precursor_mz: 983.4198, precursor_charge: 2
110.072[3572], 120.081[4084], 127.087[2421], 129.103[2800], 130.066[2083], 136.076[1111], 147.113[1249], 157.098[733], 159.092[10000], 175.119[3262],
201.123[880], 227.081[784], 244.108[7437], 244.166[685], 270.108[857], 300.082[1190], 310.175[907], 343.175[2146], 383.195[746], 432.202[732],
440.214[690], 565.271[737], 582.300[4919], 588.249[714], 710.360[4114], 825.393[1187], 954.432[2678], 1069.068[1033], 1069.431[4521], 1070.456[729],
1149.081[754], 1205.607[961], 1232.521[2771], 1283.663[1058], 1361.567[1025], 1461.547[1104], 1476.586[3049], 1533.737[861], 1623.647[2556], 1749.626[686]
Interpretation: WGVFDEYN[+0.9840]EDQPFYR
Probability: 0.98
Runners-up: none
Modifications: deamidation on N8; Theoretical neutral mass: 1964.8217 Da; Precursor error: +1.7 ppm; Share of listed intensity explained: 65%; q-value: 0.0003; Protein match: Calcium-activated chloride channel regulator 4 (CLCA4, Q14CN2); Location: 162-176; Organism: Homo sapiens; Measured neutral mass: 1964.825 Da; Order not fixed by the main ion series: W1-G2, Y7-N8, P12-Y14
Identified fragments: 175.119 y(1) +R; 582.300 y(4) +PFY; 710.360 y(5) +Q; 825.393 y(6) +D; 954.432 y(7) +E; 1232.521 y(9) +YN[+0.9840]; 1361.567 y(10) +E; 1476.586 y(11) +D; 1623.647 y(12) +F; 244.108 b(2) +WG; 343.175 b(3) +V; 565.271 y(4)-NH3; 129.103 internal-GV-CO; 157.098 internal-GV; 120.081 imm F; 136.076 imm Y; 159.092 imm W

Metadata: The sample was sourced from Homo sapiens. Sample conditions: material: tumor tissue; clinical group: papillary craniopharyngioma. Proteins were digested with trypsin. Acquisition: HCD on Q Exactive Plus.